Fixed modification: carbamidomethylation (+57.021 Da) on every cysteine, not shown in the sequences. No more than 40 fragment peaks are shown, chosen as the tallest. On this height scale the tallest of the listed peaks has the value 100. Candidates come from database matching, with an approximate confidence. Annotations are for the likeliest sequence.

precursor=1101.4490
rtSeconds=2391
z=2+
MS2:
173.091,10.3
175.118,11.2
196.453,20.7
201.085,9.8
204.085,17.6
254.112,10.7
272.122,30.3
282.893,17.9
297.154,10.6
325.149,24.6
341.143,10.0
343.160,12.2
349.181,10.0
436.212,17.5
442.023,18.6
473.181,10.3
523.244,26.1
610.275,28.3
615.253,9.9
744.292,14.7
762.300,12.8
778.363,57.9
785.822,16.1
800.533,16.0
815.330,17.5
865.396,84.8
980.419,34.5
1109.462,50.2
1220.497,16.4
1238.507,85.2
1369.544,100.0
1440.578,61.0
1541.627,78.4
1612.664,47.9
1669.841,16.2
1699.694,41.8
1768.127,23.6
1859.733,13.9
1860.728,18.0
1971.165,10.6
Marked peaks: a2 173.091; y1 175.118; b2 201.085; b3-H2O 254.112; b3 272.122; b4-H2O 325.149; b4 343.160; y3 349.181; y4 436.212; y5 523.244; y6 610.275; b8-H2O 744.292; b8 762.300; y8 778.363; b9-H2O 815.330; y9 865.396; y10 980.419; y11 1109.462; y12-H2O 1220.497; y12 1238.507; y13 1369.544; y14 1440.578; y15 1541.627; y16 1612.664; y17 1699.694; y18 1859.733; y18 isotope 1860.728
Sequences that fit:
1) EAAACSATAMEEDSPASSSSSR 99%
Elemental formula: C83H136N26O40S2
Calculated mass: 2200.8849 Da
Error: -0.6 ppm
Share of listed intensity explained: 82%
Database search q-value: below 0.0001
Protein match: Ubiquitin-protein ligase E3A (UBE3A, A0A671UCN4)
Protein's organism: Sparus aurata
Residues whose order the peaks leave open: E1-A2, P15-A16

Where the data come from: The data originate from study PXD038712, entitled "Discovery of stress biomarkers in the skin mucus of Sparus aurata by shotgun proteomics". The sample is from Sparus aurata. Sample details: material: skin mucus; treatment: hypoxia. Cleavage enzyme: trypsin. Instrument | Q Exactive.